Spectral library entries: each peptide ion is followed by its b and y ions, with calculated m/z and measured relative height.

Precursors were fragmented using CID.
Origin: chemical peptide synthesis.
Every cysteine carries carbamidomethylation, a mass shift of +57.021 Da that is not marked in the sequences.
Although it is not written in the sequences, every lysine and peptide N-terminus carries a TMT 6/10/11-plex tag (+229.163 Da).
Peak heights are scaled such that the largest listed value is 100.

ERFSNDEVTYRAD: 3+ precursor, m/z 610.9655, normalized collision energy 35
359.213 <2> [b1] 361.183 <2> [y3] 432.232 <8> [b5²⁺] 489.746 <100> [b6²⁺] 515.314 <4> [b2]
524.246 <8> [y4] 554.267 <17> [b7²⁺] 585.257 <2> [y10²⁺] 603.801 <4> [b8²⁺] 625.294 <15> [y5]
654.325 <12> [b9²⁺] 724.362 <17> [y6] 735.857 <6> [b10²⁺] 736.842 <8> [y12²⁺] 853.405 <33> [y7]
968.432 <2> [y8]

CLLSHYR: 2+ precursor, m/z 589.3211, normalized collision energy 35
175.119 <26> [y1] 338.182 <20> [y2] 390.201 <61> [b1] 420.734 <93> [b5²⁺] 475.241 <40> [y3]
502.265 <61> [b6²⁺] 503.285 <68> [b2] 562.273 <64> [y4] 616.369 <74> [b3] 675.357 <60> [y5]
703.401 <100> [b4] 788.441 <72> [y6] 840.460 <93> [b5] 1003.523 <57> [b6]

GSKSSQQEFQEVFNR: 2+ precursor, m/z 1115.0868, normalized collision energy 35
374.224 <2> [b2] 436.230 <12> [y3] 535.299 <35> [y4] 581.335 <10> [b7²⁺] 645.856 <31> [b8²⁺]
664.341 <11> [y5] 719.391 <14> [b9²⁺] 731.482 <24> [b3] 749.850 <3> [y12²⁺] 783.420 <46> [b10²⁺]
792.400 <14> [y6] 818.514 <12> [b4] 847.941 <100> [b11²⁺] 897.475 <51> [b12²⁺] 905.546 <14> [b5]
928.479 <17> [y13²⁺] 939.468 <80> [y7] 971.010 <22> [b13²⁺] 971.995 <28> [y14²⁺] 1028.031 <42> [b14²⁺]
1033.604 <31> [b6] 1068.511 <22> [y8] 1161.663 <27> [b7] 1196.569 <19> [y9] 1290.705 <59> [b8]
1324.628 <12> [y10] 1411.660 <25> [y11] 1437.774 <17> [b9] 1498.692 <31> [y12] 1565.832 <16> [b10]
1694.875 <41> [b11] 1793.943 <16> [b12] 1855.950 <2> [y13] 1941.012 <8> [b13] 1942.982 <4> [y14]

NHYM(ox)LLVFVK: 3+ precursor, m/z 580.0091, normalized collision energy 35
322.671 <1> [b3²⁺] 361.244 <2> [y4²⁺] 376.276 <39> [y1] 396.189 <11> [b4²⁺] 452.731 <39> [b5²⁺]
474.328 <3> [y6²⁺] 475.344 <27> [y2] 481.272 <4> [b2] 509.273 <100> [b6²⁺] 547.846 <13> [y7²⁺]
558.807 <87> [b7²⁺] 622.413 <55> [y3] 629.378 <2> [y8²⁺] 632.341 <39> [b8²⁺] 644.335 <1> [b3]
681.876 <17> [b9²⁺] 697.907 <4> [y9²⁺] 721.481 <33> [y4] 791.371 <10> [b4] 834.565 <3> [y5]
947.649 <1> [y6] 1017.539 <1> [b6]

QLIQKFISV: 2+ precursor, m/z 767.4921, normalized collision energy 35
358.229 <19> [b1] 471.313 <21> [b2] 475.797 <11> [y6²⁺] 535.360 <46> [b5²⁺] 584.397 <20> [b3]
608.895 <94> [b6²⁺] 665.437 <100> [b7²⁺] 708.953 <74> [b8²⁺] 712.456 <13> [b4] 822.529 <11> [y5]
950.587 <21> [y6] 1063.671 <18> [y7] 1069.713 <2> [b5] 1176.755 <18> [y8] 1216.782 <1> [b6]

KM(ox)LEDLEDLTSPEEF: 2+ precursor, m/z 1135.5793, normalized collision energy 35
521.224 <53> [y4] 587.428 <6> [b1] 608.256 <18> [y5] 667.375 <10> [b7²⁺] 709.304 <4> [y6]
724.889 <86> [b8²⁺] 734.464 <2> [b2] 781.431 <49> [b9²⁺] 822.388 <41> [y7] 831.955 <39> [b10²⁺]
847.548 <2> [b3] 875.471 <27> [b11²⁺] 923.997 <2> [b12²⁺] 937.415 <2> [y8] 976.590 <10> [b4]
988.519 <41> [b13²⁺] 1053.040 <100> [b14²⁺] 1091.617 <43> [b5] 1179.542 <8> [y10] 1204.701 <8> [b6]
1333.744 <18> [b7] 1448.771 <39> [b8] 1561.855 <29> [b9] 1662.902 <20> [b10] 1749.934 <29> [b11]

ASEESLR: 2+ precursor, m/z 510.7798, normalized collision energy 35
175.119 <64> [y1] 288.203 <9> [y2] 301.207 <19> [b1] 317.164 <15> [y5²⁺] 360.680 <11> [y6²⁺]
375.235 <96> [y3] 388.239 <19> [b2] 504.278 <83> [y4] 517.282 <42> [b3] 633.320 <7> [y5]
646.325 <100> [b4] 720.352 <35> [y6] 733.357 <84> [b5] 846.441 <75> [b6]

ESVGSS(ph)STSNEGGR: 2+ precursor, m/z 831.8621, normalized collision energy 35
289.162 <19> [y3] 359.213 <20> [b1] 360.667 <27> [y7²⁺] 404.183 <4> [y8²⁺] 418.204 <21> [y4]
446.245 <20> [b2] 487.682 <26> [y9²⁺] 531.198 <31> [y10²⁺] 532.247 <26> [y5] 545.313 <37> [b3]
559.709 <24> [y11²⁺] 602.335 <97> [b4] 609.243 <13> [y12²⁺] 619.279 <25> [y6] 652.759 <13> [y13²⁺]
689.367 <44> [b5] 720.327 <44> [y7] 807.359 <100> [y8] 856.365 <5> [b6] 943.397 <13> [b7]
974.357 <15> [y9] 1044.445 <14> [b8] 1061.390 <4> [y10] 1118.411 <18> [y11] 1131.477 <11> [b9]
1217.479 <6> [y12] 1245.520 <11> [b10] 1304.511 <18> [y13] 1374.562 <13> [b11] 1431.584 <10> [b12]
1488.605 <29> [b13]

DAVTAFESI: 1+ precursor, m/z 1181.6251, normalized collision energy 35
345.197 <6> [b1] 416.234 <13> [b2] 515.303 <26> [b3] 616.350 <22> [b4] 687.387 <45> [b5]
834.456 <55> [b6] 963.498 <100> [b7] 1050.531 <50> [b8]

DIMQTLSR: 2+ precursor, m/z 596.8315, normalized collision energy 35
175.119 <19> [y1] 262.151 <8> [y2] 302.674 <1> [y5²⁺] 345.197 <81> [b1] 368.195 <14> [y6²⁺]
375.235 <9> [y3] 458.281 <44> [b2] 476.283 <13> [y4] 589.322 <49> [b3] 604.341 <8> [y5]
717.380 <51> [b4] 735.382 <60> [y6] 818.428 <62> [b5] 848.466 <100> [y7] 931.512 <43> [b6]
1018.544 <58> [b7]

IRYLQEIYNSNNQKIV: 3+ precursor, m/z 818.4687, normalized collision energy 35
343.254 <17> [b1] 452.284 <10> [b5²⁺] 472.790 <3> [y6²⁺] 499.355 <3> [b2] 516.806 <69> [b6²⁺]
573.327 <100> [y8²⁺] 654.879 <66> [b8²⁺] 662.419 <3> [b3] 711.401 <41> [y10²⁺] 716.487 <14> [y4]
755.417 <38> [b10²⁺] 775.503 <66> [b4] 812.438 <7> [b11²⁺] 830.530 <10> [y5] 869.460 <3> [b12²⁺]
903.561 <7> [b5] 944.573 <14> [y6] 1031.605 <17> [y7] 1032.604 <48> [b6] 1056.076 <10> [y15²⁺]
1112.118 <34> [b14²⁺] 1145.648 <38> [y8] 1308.711 <21> [y9] 1421.795 <3> [y10] 1422.794 <7> [b9]

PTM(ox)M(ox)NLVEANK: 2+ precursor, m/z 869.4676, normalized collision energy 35
376.276 <42> [y1] 395.237 <4> [y5²⁺] 428.271 <17> [b2] 490.319 <27> [y2] 508.801 <2> [y7²⁺]
561.356 <100> [y3] 575.306 <10> [b3] 582.318 <2> [y8²⁺] 690.398 <54> [y4] 706.360 <4> [y10²⁺]
722.341 <12> [b4] 789.467 <40> [y5] 836.384 <25> [b5] 902.551 <10> [y6] 949.468 <12> [b6]
1016.594 <27> [y7] 1048.537 <27> [b7] 1163.629 <8> [y8] 1177.579 <44> [b8] 1248.617 <12> [b9]
1310.665 <2> [y9] 1362.660 <21> [b10] 1411.712 <2> [y10]

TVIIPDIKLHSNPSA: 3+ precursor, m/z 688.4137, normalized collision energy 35
274.140 <16> [y3] 331.218 <3> [b1] 363.182 <1> [y7²⁺] 388.183 <5> [y4] 430.286 <6> [b2]
475.215 <4> [y5] 541.811 <6> [y8²⁺] 543.370 <18> [b3] 598.353 <36> [y9²⁺] 612.274 <16> [y6]
655.867 <20> [y10²⁺] 656.454 <67> [b4] 669.942 <60> [b8²⁺] 704.393 <5> [y11²⁺] 725.358 <9> [y7]
726.484 <84> [b9²⁺] 760.935 <3> [y12²⁺] 795.013 <65> [b10²⁺] 817.477 <4> [y13²⁺] 838.529 <24> [b11²⁺]
867.012 <10> [y14²⁺] 868.534 <33> [b6] 895.551 <100> [b12²⁺] 944.077 <4> [b13²⁺] 981.618 <2> [b7]
1082.616 <2> [y8] 1407.779 <1> [y11]